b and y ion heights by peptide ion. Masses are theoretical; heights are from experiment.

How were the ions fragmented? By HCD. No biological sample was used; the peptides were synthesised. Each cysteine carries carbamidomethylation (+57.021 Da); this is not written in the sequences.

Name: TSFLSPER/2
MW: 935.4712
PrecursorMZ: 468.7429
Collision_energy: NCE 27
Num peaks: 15
175.119 6 y1
189.087 30 b2
244.627 1 y4²⁺
301.169 1 y5²⁺
304.162 1 y2
336.155 16 b3
374.703 7 y6²⁺
401.214 27 y3
418.219 1 y7²⁺
449.239 2 b4
488.246 100 y4
536.271 1 b5
601.330 71 y5
748.399 61 y6
835.431 9 y7

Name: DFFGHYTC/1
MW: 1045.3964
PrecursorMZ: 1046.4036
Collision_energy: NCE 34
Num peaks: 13
179.048 26 y1
263.103 20 b2
280.096 14 y2
410.171 7 b3
443.159 11 y3
467.193 10 b4
580.218 26 y4
604.251 100 b5
637.240 15 y5
767.315 33 b6
784.308 7 y6
868.362 9 b7
931.377 2 y7

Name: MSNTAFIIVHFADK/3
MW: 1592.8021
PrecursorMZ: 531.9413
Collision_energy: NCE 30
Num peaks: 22
147.113 32 y1
219.080 40 b2
262.140 15 y2
309.156 7 y5²⁺
333.123 3 b3
333.177 12 y3
358.690 3 y6²⁺
415.232 14 y7²⁺
471.774 19 y8²⁺
480.245 30 y4
545.308 26 y9²⁺
580.827 24 y10²⁺
617.304 74 y5
631.351 21 y11²⁺
688.372 25 y12²⁺
716.373 71 y6
731.888 30 y13²⁺
829.457 100 y7
942.541 65 y8
1089.609 52 y9
1160.646 23 y10
1261.694 3 y11

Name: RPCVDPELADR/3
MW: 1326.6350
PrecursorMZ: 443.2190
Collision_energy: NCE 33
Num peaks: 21
175.119 54 y1
181.095 1 y3²⁺
207.600 20 b3²⁺
237.637 3 y4²⁺
254.161 36 b2
257.134 1 b4²⁺
290.146 9 y2
314.647 6 b5²⁺
350.685 23 y6²⁺
361.183 61 y3
363.174 12 b6²⁺
408.198 1 y7²⁺
414.192 40 b3
474.267 84 y4
513.260 20 b4
603.310 29 y5
628.287 100 b5
700.362 34 y6
725.340 9 b6
815.389 2 y7
854.383 18 b7